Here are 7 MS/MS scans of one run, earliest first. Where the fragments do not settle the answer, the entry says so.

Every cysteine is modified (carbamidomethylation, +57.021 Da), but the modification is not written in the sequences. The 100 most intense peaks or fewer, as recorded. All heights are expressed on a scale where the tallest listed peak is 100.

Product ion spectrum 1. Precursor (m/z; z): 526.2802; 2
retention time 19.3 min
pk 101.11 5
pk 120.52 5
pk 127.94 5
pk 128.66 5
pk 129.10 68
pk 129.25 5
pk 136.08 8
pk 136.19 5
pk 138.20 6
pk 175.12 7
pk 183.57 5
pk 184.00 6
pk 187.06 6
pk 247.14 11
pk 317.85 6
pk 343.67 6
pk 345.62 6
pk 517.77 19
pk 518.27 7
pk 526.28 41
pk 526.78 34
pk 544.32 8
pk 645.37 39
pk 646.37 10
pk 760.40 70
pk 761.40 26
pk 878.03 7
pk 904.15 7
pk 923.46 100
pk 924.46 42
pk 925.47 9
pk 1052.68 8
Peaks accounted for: y1 +R = 175.12, y4 +QQL = 544.32, y5 +T = 645.37, y6 +D = 760.40, y7 +Y = 923.46, a1 = 101.11, precursor-NH3++ = 517.77, precursor++ = 526.28, immonium Y = 136.08, precursor-NH3++ iso1 = 518.27, precursor++ iso1 = 526.78, y5 iso1 = 646.37, y6 iso1 = 761.40, y7 iso1 = 924.46, y7 iso2 = 925.47
Top candidate: KYDTQQLR [99%]
Precursor mass error: +0.0 ppm | Bond coverage: 5 of 7

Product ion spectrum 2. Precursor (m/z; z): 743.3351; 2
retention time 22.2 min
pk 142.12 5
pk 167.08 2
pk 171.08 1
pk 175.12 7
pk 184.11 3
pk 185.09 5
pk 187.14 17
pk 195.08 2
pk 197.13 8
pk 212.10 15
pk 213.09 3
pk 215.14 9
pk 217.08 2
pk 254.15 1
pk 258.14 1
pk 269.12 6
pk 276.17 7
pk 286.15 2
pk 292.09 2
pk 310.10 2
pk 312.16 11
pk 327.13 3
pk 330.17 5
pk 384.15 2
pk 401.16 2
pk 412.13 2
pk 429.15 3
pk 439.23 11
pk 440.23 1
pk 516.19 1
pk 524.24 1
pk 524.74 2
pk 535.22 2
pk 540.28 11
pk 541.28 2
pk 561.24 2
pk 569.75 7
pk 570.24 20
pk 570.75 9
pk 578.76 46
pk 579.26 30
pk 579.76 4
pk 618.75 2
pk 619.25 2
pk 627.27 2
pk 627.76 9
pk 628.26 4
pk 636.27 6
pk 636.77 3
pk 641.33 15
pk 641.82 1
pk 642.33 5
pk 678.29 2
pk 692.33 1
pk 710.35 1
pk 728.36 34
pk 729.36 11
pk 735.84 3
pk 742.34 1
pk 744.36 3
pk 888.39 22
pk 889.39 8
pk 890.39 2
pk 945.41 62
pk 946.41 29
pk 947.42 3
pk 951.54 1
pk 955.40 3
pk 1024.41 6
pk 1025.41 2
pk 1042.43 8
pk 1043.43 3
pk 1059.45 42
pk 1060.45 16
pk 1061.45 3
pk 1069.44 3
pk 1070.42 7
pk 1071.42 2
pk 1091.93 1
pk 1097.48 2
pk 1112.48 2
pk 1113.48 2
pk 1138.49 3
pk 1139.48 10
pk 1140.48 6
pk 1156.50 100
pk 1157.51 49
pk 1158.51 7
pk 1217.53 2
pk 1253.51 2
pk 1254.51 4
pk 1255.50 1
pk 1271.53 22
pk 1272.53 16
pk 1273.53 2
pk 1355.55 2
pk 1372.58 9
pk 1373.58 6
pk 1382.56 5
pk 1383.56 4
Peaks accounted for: y1 +R = 175.12, y2 +T = 276.17, y3 +Y = 439.23, y4 +T = 540.28, y5 +T = 641.33, y6 +S = 728.36, y7 +C = 888.39, y8 +G = 945.41, y9 +N = 1059.45, y10 +P = 1156.50, y10++ = 578.76, y11 +D = 1271.53, y11++ = 636.27, y12 +T = 1372.58, b2 +IT = 215.14, b3 +D = 330.17, y6-H2O = 710.35, y9-NH3 = 1042.43, y10-H2O = 1138.49, y10-NH3 = 1139.48, y10-H2O++ = 569.75, y10-NH3++ = 570.24, y11-H2O = 1253.51, y11-NH3 = 1254.51, y11-H2O++ = 627.27, y11-NH3++ = 627.76, y12-NH3 = 1355.55, y12-NH3++ = 678.29, b2-H2O = 197.13, b3-H2O = 312.16, a2 = 187.14, PN-CO internal = 184.11, DP-CO internal = 185.09, PN internal = 212.10, DP internal = 213.09, TD internal = 217.08, PNG internal = 269.12, DPN internal = 327.13, DPNG internal = 384.15, PNGC internal = 429.15, PNGCS internal = 516.19, y3 iso1 = 440.23, y4 iso1 = 541.28, y10-NH3++ iso1 = 570.75, y10++ iso1 = 579.26, y10++ iso2 = 579.76, y11-NH3++ iso1 = 628.26, y11++ iso1 = 636.77, y5 iso1 = 642.33, y6 iso1 = 729.36, y7 iso1 = 889.39, y7 iso2 = 890.39, y8 iso1 = 946.41, y8 iso2 = 947.42, y9-NH3 iso1 = 1043.43, y9 iso1 = 1060.45, y9 iso2 = 1061.45, y10-NH3 iso1 = 1140.48, y10 iso1 = 1157.51, y10 iso2 = 1158.51, y11 iso1 = 1272.53, y11 iso2 = 1273.53, y12 iso1 = 1373.58
Top candidate: ITDPNGCSTTYTR [99%]
Precursor mass error: -0.6 ppm | Bond coverage: 12 of 12

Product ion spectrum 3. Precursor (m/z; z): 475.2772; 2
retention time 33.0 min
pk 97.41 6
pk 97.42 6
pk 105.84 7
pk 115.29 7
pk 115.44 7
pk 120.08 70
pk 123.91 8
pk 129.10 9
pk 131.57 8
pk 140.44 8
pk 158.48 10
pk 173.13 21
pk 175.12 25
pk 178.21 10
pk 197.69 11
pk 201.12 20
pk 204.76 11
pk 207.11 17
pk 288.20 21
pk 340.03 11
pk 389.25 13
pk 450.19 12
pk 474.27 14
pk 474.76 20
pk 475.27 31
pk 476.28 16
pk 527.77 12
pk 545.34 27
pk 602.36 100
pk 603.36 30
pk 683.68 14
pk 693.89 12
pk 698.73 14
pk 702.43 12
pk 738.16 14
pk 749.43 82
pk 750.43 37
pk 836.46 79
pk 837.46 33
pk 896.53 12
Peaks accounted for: y1 +R = 175.12, y2 +L = 288.20, y5 +NTV = 602.36, y6 +F = 749.43, y7 +S = 836.46, b2 +IS = 201.12, a2 = 173.13, immonium F = 120.08, y5 iso1 = 603.36, y6 iso1 = 750.43, y7 iso1 = 837.46
Top candidate: ISFNTVLR [99%]
Precursor mass error: +0.6 ppm | Bond coverage: 5 of 7

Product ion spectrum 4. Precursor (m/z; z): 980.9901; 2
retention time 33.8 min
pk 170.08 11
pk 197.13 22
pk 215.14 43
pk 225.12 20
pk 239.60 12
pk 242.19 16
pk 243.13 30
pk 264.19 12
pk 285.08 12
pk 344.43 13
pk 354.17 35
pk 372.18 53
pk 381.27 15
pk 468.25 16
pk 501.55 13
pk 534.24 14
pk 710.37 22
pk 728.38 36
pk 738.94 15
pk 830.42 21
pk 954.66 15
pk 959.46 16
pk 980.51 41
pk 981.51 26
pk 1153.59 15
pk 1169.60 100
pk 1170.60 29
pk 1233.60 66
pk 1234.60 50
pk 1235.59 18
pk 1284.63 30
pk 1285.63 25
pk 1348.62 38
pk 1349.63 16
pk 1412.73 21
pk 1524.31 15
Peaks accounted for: y11 = 1233.60, y12 +D = 1348.62, b2 +EI = 243.13, b3 +E = 372.18, b6 +LKD = 728.38, y8-CH4SO = 830.42, y9-CH4SO = 959.46, y11-CH4SO = 1169.60, y12-CH4SO = 1284.63, b2-H2O = 225.12, b3-H2O = 354.17, b6-H2O = 710.37, a2 = 215.14, LK internal = 242.19, y11-CH4SO iso1 = 1170.60, y11 iso1 = 1234.60, y11 iso2 = 1235.59, y12-CH4SO iso1 = 1285.63, y12 iso1 = 1349.63
Top candidate: EIELKDPLENMGAQM[+15.9949]VK [45%] / EIELKDPLENM[+15.9949]GAQMVK [45%]
These differ only in where the modification sits.

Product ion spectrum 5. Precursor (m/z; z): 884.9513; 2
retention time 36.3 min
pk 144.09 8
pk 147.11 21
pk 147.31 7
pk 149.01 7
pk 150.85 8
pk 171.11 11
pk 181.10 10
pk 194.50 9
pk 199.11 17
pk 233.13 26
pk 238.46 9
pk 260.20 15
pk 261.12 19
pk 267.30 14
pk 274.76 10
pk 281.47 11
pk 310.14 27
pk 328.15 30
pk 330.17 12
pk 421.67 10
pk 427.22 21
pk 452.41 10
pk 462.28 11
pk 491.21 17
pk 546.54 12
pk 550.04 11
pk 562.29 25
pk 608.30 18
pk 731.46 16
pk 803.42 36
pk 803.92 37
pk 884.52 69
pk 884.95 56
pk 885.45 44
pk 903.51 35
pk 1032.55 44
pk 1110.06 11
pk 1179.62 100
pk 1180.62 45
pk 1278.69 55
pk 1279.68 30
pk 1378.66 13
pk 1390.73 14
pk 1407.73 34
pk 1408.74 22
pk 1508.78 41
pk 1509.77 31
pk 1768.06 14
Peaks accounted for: y1 +K = 147.11, y2 +L = 260.20, y4 +AM = 462.28, y6 +RL = 731.46, y8 +GD = 903.51, y9 +E = 1032.55, y10 +F = 1179.62, y11 +V = 1278.69, y12 +E = 1407.73, y13 +T = 1508.78, y14++ +P = 803.42, b2 +YP = 261.12, b4 +TE = 491.21, b12 = 1378.66, a2 = 233.13, precursor++ = 884.95, PT-CO internal = 171.11, PT-H2O internal = 181.10, PT internal = 199.11, PTE-H2O internal = 310.14, PTE internal = 328.15, TEV internal = 330.17, PTEV internal = 427.22, y14++ iso1 = 803.92, precursor++ iso1 = 885.45, y10 iso1 = 1180.62, y11 iso1 = 1279.68, y12 iso1 = 1408.74
Top candidate: YPTEVFEGDRLAMLK [99%]
Precursor mass error: +0.8 ppm | Bond coverage: 12 of 14

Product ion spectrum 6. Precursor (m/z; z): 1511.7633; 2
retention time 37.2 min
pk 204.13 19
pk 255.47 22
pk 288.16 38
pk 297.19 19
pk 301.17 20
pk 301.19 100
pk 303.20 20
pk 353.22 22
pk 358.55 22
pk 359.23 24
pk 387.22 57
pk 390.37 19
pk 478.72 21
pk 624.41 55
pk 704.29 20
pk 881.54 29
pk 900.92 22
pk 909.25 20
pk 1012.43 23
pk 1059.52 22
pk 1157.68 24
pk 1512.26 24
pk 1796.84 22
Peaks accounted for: y2 +GK = 204.13, y3 +P = 301.19, y6 +PIL = 624.41, y8 +KE = 881.54, y10 +YI = 1157.68, b3 +TSV = 288.16, b4 +V = 387.22, a4 = 359.23
Top candidate: TSVVITQVQGSCGCTATDYIKEPILPGK [90%]
Precursor mass error: -1.0 ppm | Bond coverage: 7 of 27

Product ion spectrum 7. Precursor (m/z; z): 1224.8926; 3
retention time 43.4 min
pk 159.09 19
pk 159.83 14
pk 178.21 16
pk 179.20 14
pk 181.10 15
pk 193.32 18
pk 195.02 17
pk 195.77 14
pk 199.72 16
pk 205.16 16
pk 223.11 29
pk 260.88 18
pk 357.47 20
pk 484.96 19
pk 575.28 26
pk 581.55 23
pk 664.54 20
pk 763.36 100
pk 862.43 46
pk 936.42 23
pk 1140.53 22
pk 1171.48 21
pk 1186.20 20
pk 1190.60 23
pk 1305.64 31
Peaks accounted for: y5 = 575.28, y7 +ST = 763.36, y8 +V = 862.43, y11 +NTL = 1190.60, y12 +D = 1305.64, b10 = 1171.48, a2 = 223.11, immonium W = 159.09
Top candidate: SYDENDGKVYTYQWNLYDLDNTLVSTGDQQK [60%]

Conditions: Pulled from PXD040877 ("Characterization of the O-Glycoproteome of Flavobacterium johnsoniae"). organism=Flavobacterium johnsoniae UW101. The sample: strain: UW101; extract: SDS-PAGE gel bands, trypsin digest. Cleaved with trypsin. Mass spectrometer used: Orbitrap Fusion Lumos.